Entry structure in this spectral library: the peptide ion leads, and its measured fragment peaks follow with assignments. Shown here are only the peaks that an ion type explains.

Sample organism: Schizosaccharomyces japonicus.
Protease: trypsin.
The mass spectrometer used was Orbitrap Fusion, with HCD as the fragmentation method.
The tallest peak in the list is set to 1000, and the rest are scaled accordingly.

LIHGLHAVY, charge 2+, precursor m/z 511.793
110.071 / 163 (imm H)
136.075 / 79 (imm Y)
182.081 / 132 (y1)
199.180 / 325 (a2)
281.148 / 156 (y2)
308.171 / 499 (int IHG)
336.203 / 648 (b6^2)
364.233 / 155 (b3)
371.722 / 1000 (b7^2)
379.208 / 124 (int GLHA)
398.709 / 497 (y7^2)
421.256 / 309 (b4)
445.229 / 138 (int HGLH)
455.249 / 105 (y8^2)
534.339 / 122 (b5)
643.407 / 111 (a6)
659.351 / 170 (y6)
671.399 / 291 (b6)
714.438 / 78 (a7)
742.438 / 602 (b7)
796.412 / 546 (y7)
Posterior probability: 0.99

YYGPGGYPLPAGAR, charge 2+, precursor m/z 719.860
136.076 / 92 (imm Y)
299.140 / 118 (a2)
471.269 / 116 (y5)
528.285 / 90 (y11^2)
556.800 / 135 (y12^2)
557.299 / 144 (y12^2+i)
681.407 / 1000 (y7)
711.353 / 70 (precursor-NH3^2)
844.470 / 125 (y8)
901.495 / 112 (y9)
958.510 / 96 (y10)
1055.564 / 93 (y11)
1112.601 / 199 (y12)
1113.598 / 203 (y12+i)
Posterior probability: 0.99